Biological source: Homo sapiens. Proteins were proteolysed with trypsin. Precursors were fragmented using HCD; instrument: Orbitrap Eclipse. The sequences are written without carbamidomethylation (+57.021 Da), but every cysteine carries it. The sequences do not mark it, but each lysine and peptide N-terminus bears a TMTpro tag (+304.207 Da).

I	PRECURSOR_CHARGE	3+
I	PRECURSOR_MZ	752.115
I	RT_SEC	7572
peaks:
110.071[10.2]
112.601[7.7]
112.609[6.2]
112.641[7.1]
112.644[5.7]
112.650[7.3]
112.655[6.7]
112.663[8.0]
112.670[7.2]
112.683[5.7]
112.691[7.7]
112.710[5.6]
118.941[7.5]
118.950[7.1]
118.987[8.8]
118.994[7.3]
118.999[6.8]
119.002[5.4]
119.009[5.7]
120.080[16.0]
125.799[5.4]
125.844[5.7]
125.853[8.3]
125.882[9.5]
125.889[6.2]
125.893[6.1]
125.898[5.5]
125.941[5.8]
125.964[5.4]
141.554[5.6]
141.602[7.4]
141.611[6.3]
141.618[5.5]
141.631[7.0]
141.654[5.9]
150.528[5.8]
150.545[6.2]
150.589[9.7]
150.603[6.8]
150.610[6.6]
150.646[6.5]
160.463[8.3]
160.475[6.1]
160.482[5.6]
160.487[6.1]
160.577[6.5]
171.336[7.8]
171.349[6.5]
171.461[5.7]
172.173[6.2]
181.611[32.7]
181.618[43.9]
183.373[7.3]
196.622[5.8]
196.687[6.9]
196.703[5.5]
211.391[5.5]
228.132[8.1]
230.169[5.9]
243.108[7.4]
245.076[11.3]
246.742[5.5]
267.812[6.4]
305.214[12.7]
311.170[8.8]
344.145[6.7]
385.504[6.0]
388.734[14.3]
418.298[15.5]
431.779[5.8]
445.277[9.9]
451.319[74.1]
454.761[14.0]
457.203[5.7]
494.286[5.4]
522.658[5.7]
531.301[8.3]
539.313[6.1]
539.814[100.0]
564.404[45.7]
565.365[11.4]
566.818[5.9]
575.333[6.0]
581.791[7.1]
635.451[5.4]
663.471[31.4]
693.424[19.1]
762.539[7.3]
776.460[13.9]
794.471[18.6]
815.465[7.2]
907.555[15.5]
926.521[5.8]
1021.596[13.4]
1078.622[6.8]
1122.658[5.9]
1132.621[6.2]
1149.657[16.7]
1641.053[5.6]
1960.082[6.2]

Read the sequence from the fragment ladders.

The precursor ion (m/z 752.115, charge 3+) has a neutral mass of 2253.323 Da.

y series read C-terminus first; origin at water plus a proton (19.018):
y1 451.319: +432.301 = K(+304.21)
y2 564.404: +113.085 = L/I
y3 663.471: +99.067 = V
y4 762.539: +99.068 = V
Mass difference, last y ion to MH+: 1491.79 = a gap, left open

For the b series, read from the N-terminus and start from a proton (1.007):
b1 418.298: +417.291 = L/I with the terminal +304.21
b2 565.365: +147.067 = F
b3 693.424: +128.059 = Q
b4 794.471: +101.047 = T
b5 907.555: +113.084 = L/I
b6 1021.596: +114.041 = N
b7 1078.622: +57.026 = G
b8 1149.657: +71.035 = A

Between the cleavages of b 1149.657 and y 762.539, by the precursor mass: 343.14 = a gap, left open

Sequence with mass gaps: LFQTLNGA[gap 343.14]VVLK. Mass does not tell L from I, so L stands for either.

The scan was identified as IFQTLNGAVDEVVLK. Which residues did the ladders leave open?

- VDE: calculated 343.138, observed 343.14
Calculated mass 2253.323 Da; observed 2253.323 Da.

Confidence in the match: firm, 99%
Peak identities:
120.080: immonium F
228.132: internal GAV
243.108: internal NGA
305.214: whole tag
344.145: internal VDE
418.298: b1
451.319: y1
564.404: y2
565.365: b2
663.471: y3
693.424: b3
762.539: y4
776.460: b4-H2O
794.471: b4
907.555: b5
1021.596: b6
1078.622: b7
1132.621: b8-NH3
1149.657: b8